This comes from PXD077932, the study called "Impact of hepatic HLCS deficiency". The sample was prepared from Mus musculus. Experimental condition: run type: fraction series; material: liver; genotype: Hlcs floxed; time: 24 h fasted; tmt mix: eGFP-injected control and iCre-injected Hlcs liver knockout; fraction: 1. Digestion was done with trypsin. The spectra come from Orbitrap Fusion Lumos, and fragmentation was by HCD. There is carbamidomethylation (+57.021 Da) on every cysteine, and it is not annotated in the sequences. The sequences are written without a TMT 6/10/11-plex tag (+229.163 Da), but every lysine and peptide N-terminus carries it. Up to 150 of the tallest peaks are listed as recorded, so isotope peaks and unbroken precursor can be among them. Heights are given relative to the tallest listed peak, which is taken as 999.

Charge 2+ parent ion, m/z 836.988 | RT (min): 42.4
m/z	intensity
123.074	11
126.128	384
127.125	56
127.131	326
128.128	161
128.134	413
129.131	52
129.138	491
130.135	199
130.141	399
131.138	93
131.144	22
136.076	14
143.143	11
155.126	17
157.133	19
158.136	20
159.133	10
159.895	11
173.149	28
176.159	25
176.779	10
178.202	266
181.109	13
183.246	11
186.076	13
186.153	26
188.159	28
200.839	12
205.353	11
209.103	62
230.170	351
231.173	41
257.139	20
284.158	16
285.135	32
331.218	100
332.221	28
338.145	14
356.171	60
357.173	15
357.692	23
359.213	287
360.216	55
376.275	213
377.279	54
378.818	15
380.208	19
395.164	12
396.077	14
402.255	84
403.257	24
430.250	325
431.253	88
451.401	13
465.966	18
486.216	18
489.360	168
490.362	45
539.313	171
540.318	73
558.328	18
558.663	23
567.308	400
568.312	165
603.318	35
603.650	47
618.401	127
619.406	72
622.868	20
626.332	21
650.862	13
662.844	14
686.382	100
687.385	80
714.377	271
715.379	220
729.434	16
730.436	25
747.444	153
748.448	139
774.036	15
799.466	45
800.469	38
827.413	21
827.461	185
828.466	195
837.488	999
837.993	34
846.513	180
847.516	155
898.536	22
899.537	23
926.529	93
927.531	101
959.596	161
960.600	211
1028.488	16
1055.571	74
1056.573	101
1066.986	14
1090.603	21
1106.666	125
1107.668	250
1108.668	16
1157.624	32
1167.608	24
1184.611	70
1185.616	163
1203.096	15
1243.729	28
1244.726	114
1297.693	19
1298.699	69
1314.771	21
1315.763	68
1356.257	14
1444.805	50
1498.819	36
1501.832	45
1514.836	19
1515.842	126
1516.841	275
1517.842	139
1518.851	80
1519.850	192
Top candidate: EAHFLVEELK [very strong, 99%]
PTMs: only the fixed ones; Elemental formula: C72[13C]8H127N15[15N]2O21; Calculated monoisotopic mass: 1671.9602 Da; Backbone bonds with an ion: 9 of 9; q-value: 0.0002; Source protein: Cytochrome P450 2E1 (Cyp2e1, Q05421); Residues: 150-159; Species: Mus musculus; Residues whose order the peaks leave open: none
Labelled peaks:
reporter ion: 126.13
reporter ion: 127.13
reporter ion: 127.13
reporter ion: 128.13
reporter ion: 128.13
reporter ion: 129.13
reporter ion: 129.14
reporter ion: 130.14
reporter ion: 130.14
reporter ion: 131.14
reporter ion: 131.14
internal AH-CO: 181.11
internal AH: 209.10
tag ion: 230.17
tag ion iso1: 231.17
internal HF-CO: 257.14
internal HF: 285.14
a(1): 331.22
a(1) iso1: 332.22
internal AHF: 356.17
internal AHF iso1: 357.17
b(1): 359.21
b(1) iso1: 360.22
y(1): 376.28
y(1) iso1: 377.28
a(2): 402.26
a(2) iso1: 403.26
b(2): 430.25
b(2) iso1: 431.25
y(2): 489.36
y(2) iso1: 490.36
a(3): 539.31
a(3) iso1: 540.32
b(3): 567.31
b(3) iso1: 568.31
y(3): 618.40
y(3) iso1: 619.41
a(4): 686.38
a(4) iso1: 687.39
b(4): 714.38
b(4) iso1: 715.38
y(4)-H2O: 729.43
y(4): 747.44
y(4) iso1: 748.45
a(5): 799.47
a(5) iso1: 800.47
b(5): 827.46
precursor-NH3++: 828.47
y(5): 846.51
y(5) iso1: 847.52
a(6): 898.54
a(6) iso1: 899.54
b(6): 926.53
b(6) iso1: 927.53
y(6): 959.60
b(7): 1055.57
y(7): 1106.67
b(8): 1184.61
y(8): 1243.73
b(9): 1297.69
y(9): 1314.77